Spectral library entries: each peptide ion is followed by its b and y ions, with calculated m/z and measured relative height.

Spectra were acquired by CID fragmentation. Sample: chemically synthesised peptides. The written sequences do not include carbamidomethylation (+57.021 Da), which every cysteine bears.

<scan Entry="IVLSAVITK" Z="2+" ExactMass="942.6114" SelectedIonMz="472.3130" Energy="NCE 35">
<MZ>213.160 248.160 326.244 361.245 366.237 413.276 460.313 531.350 583.381 618.382 696.465 731.466 830.535</MZ>
<abundance>340 10 60 10 30 20 20 40 10 160 10 999 30</abundance>
<label>"b2" "y2" "b3" "y3" "y7++" "b4" "y4" "y5" "b6" "y6" "b7" "y7" "y8"</label>
</scan>

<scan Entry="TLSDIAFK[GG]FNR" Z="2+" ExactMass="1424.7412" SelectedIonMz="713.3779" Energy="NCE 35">
<MZ>215.139 289.162 302.171 413.222 417.198 436.230 448.741 495.766 505.283 530.282 562.796 569.301 601.319 606.312 626.322 662.854 678.368 748.388 825.437 896.474 990.525 1009.558 1124.585 1137.594 1211.617 1251.637</MZ>
<abundance>50 110 30 20 160 490 20 10 110 140 40 20 180 799 30 70 529 100 779 999 260 150 120 120 250 80</abundance>
<label>"b2" "y2" "b3" "y5++" "b4" "y3" "y6++" "b8++" "y7++" "b5" "y8++" "b9++" "b6" "y9++" "b10++" "y10++" "y4" "b7" "y5" "y6" "b8" "y7" "y8" "b9" "y9" "b10"</label>
</scan>

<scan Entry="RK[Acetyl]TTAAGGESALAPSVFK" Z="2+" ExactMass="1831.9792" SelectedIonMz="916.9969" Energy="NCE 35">
<MZ>294.181 327.214 393.250 428.262 457.738 480.282 501.254 529.309 536.773 577.334 593.315 600.346 628.833 648.372 652.846 671.383 677.360 703.370 720.876 728.405 761.456 770.410 785.426 832.493 838.946 843.944 1001.501 1072.538 1105.589 1162.610 1185.622 1233.647 1256.659 1353.712 1405.732 1440.744 1506.780 1539.812 1676.885 1686.881</MZ>
<abundance>50 10 30 10 30 20 20 20 30 420 50 40 30 140 10 80 10 20 10 60 60 40 70 40 10 40 30 120 20 40 280 20 999 10 20 30 10 130 20 40</abundance>
<label>"y2" "b2" "y3" "b3" "b9++" "y4" "b10++" "b4" "b11++" "y5" "b12++" "b5" "b13++" "y6" "y14++" "b6" "b14++" "y15++" "b15++" "b7" "y7" "b16++" "b8" "y8" "y17++" "b17++" "b10" "b11" "y11" "y12" "b12" "y13" "b13" "b14" "y15" "b15" "y16" "b16" "y17" "b17"</label>
</scan>

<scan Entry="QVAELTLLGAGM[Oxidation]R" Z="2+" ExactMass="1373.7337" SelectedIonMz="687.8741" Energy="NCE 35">
<MZ>228.134 299.171 322.154 379.176 428.214 450.213 507.234 541.298 574.311 620.318 623.845 642.346 733.403 755.430 834.450 868.514 925.535 947.534 996.572 1053.594 1076.577 1147.614 1200.629</MZ>
<abundance>20 20 20 170 40 200 999 80 20 390 20 60 220 120 320 370 90 150 80 20 80 190 20</abundance>
<label>"b2" "b3" "y2" "y3" "b4" "y4" "y5" "b5" "y11++" "y6" "y12++" "b6" "y7" "b7" "y8" "b8" "b9" "y9" "b10" "b11" "y10" "y11" "b12"</label>
</scan>

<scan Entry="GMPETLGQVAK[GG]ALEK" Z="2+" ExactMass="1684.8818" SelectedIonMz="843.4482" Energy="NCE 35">
<MZ>276.155 389.239 460.277 516.212 629.296 636.370 686.318 702.414 749.417 770.395 773.452 814.376 814.937 872.520 913.445 984.482 1000.579 1057.600 1170.684 1226.620 1271.732 1297.657 1410.741 1497.827 1539.784</MZ>
<abundance>10 20 70 20 40 20 20 80 999 20 120 30 40 60 30 40 50 240 50 50 40 20 30 10 20</abundance>
<label>"y2" "y3" "y4" "b5" "b6" "y11++" "b7" "y5" "y13++" "b14++" "y6" "b8" "y14++" "y7" "b9" "b10" "y8" "y9" "y10" "b11" "y11" "b12" "b13" "y13" "b14"</label>
</scan>

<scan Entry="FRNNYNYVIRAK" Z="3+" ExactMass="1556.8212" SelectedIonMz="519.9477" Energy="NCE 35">
<MZ>187.629 244.171 293.705 304.177 348.167 374.251 375.237 405.188 418.220 432.259 486.720 487.335 513.790 532.263 536.254 570.812 586.404 592.796 627.833 670.847 695.326 705.884 706.365 749.467 809.369 863.510 972.432 1071.501</MZ>
<abundance>10 30 60 20 40 130 120 100 30 80 130 839 100 140 40 20 579 20 30 60 160 999 250 270 210 90 120 20</abundance>
<label>"y3++" "y4++" "y5++" "b2" "b5++" "y3" "y6++" "b6++" "b3" "y7++" "b7++" "y4" "y8++" "b4" "b8++" "y9++" "y5" "b9++" "y10++" "b10++" "b5" "y11++" "b11++" "y6" "b6" "y7" "b7" "b8"</label>
</scan>